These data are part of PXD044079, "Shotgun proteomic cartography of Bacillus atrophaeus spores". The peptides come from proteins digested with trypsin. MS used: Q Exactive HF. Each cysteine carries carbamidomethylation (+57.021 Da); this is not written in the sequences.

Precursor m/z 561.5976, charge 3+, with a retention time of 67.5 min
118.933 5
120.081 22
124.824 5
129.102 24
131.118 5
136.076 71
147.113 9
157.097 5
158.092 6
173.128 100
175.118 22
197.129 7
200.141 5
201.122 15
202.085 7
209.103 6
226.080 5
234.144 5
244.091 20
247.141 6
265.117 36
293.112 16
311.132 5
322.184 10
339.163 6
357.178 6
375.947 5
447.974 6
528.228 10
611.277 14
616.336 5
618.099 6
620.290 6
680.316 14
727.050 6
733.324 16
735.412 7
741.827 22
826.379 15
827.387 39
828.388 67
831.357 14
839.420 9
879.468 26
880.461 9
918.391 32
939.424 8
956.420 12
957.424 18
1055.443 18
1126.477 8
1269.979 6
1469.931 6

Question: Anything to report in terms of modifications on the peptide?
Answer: No modification to report.

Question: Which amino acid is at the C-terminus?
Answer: R, that is, arginine.

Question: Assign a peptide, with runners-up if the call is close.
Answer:
1. SIENIAHSGYFSSDR (prob. 99%)

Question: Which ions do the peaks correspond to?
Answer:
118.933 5 unassigned
120.081 22 imm F
124.824 5 unassigned
129.102 24 unassigned
131.118 5 unassigned
136.076 71 imm Y
147.113 9 unassigned
157.097 5 unassigned
158.092 6 y1-NH3
173.128 100 a2
175.118 22 y1
197.129 7 unassigned
200.141 5 unassigned
201.122 15 b2
202.085 7 unassigned
209.103 6 int. AH
226.080 5 int. EN-H2O
234.144 5 unassigned
244.091 20 int. EN
247.141 6 unassigned
265.117 36 unassigned
293.112 16 unassigned
311.132 5 unassigned
322.184 10 int. IAH
339.163 6 unassigned
357.178 6 unassigned
375.947 5 unassigned
447.974 6 unassigned
528.228 10 y9^2
611.277 14 y5
616.336 5 unassigned
618.099 6 unassigned
620.290 6 y11^2
680.316 14 unassigned
727.050 6 unassigned
733.324 16 y13-NH3^2
735.412 7 unassigned
741.827 22 y13^2
826.379 15 unassigned
827.387 39 unassigned
828.388 67 unassigned
831.357 14 y7
839.420 9 unassigned
879.468 26 unassigned
880.461 9 unassigned
918.391 32 y8
939.424 8 unassigned
956.420 12 unassigned
957.424 18 unassigned
1055.443 18 y9
1126.477 8 y10
1269.979 6 unassigned
1469.931 6 unassigned

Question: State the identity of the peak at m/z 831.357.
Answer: The peak at m/z 831.357 comes from y7, that is, the last 7 residues (GYFSSDR), charge 1+.

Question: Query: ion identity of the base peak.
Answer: Identity of m/z 173.128: a2 - the first 2 residues (SI), charge 1+, minus CO.

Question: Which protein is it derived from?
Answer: Alpha-1,4 glucan phosphorylase (BATR1942_13275, A0ABM5M046), residues 768 to 782.